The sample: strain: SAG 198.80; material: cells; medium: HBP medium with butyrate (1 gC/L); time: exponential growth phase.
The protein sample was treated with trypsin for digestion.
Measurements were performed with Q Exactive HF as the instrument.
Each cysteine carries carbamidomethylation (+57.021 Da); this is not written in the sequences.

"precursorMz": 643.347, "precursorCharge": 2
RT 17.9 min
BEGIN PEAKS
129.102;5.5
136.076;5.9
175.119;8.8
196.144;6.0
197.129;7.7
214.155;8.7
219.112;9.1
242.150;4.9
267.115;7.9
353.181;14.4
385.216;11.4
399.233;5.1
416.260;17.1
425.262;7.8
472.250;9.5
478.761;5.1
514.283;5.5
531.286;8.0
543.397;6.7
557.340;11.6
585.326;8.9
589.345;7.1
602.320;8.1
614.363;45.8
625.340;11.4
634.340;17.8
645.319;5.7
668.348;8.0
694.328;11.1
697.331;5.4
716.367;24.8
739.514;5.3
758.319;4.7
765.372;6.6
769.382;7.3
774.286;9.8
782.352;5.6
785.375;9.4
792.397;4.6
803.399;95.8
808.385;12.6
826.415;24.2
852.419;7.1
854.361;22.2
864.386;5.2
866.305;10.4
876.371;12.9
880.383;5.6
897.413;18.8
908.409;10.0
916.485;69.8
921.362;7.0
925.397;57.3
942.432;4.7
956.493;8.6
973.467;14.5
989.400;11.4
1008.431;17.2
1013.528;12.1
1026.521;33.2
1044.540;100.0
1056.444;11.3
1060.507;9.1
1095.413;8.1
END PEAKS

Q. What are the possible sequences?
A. QIQLSNADLQR (99%)

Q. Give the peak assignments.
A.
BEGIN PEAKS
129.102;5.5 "unknown"
136.076;5.9 "unknown"
175.119;8.8 "y1"
196.144;6.0 "unknown"
197.129;7.7 "unknown"
214.155;8.7 "a2"
219.112;9.1 "unknown"
242.150;4.9 "b2"
267.115;7.9 "unknown"
353.181;14.4 "b3-NH3"
385.216;11.4 "unknown"
399.233;5.1 "y3-NH3"
416.260;17.1 "y3"
425.262;7.8 "unknown"
472.250;9.5 "unknown"
478.761;5.1 "unknown"
514.283;5.5 "unknown"
531.286;8.0 "y4"
543.397;6.7 "unknown"
557.340;11.6 "unknown"
585.326;8.9 "unknown"
589.345;7.1 "unknown"
602.320;8.1 "y5"
614.363;45.8 "unknown"
625.340;11.4 "unknown"
634.340;17.8 "prec-H2O(2+)"
645.319;5.7 "unknown"
668.348;8.0 "unknown"
694.328;11.1 "unknown"
697.331;5.4 "unknown"
716.367;24.8 "y6"
739.514;5.3 "unknown"
758.319;4.7 "unknown"
765.372;6.6 "unknown"
769.382;7.3 "unknown"
774.286;9.8 "unknown"
782.352;5.6 "unknown"
785.375;9.4 "unknown"
792.397;4.6 "unknown"
803.399;95.8 "y7"
808.385;12.6 "unknown"
826.415;24.2 "unknown"
852.419;7.1 "b8-H2O"
854.361;22.2 "unknown"
864.386;5.2 "unknown"
866.305;10.4 "unknown"
876.371;12.9 "unknown"
880.383;5.6 "unknown"
897.413;18.8 "unknown"
908.409;10.0 "unknown"
916.485;69.8 "y8"
921.362;7.0 "unknown"
925.397;57.3 "unknown"
942.432;4.7 "unknown"
956.493;8.6 "unknown"
973.467;14.5 "unknown"
989.400;11.4 "unknown"
1008.431;17.2 "unknown"
1013.528;12.1 "unknown"
1026.521;33.2 "y9-H2O"
1044.540;100.0 "y9"
1056.444;11.3 "unknown"
1060.507;9.1 "unknown"
1095.413;8.1 "unknown"
END PEAKS

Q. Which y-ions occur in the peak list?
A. y1, y3, y4, y5, y6, y7, y8 and y9.

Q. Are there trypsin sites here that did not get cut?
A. None.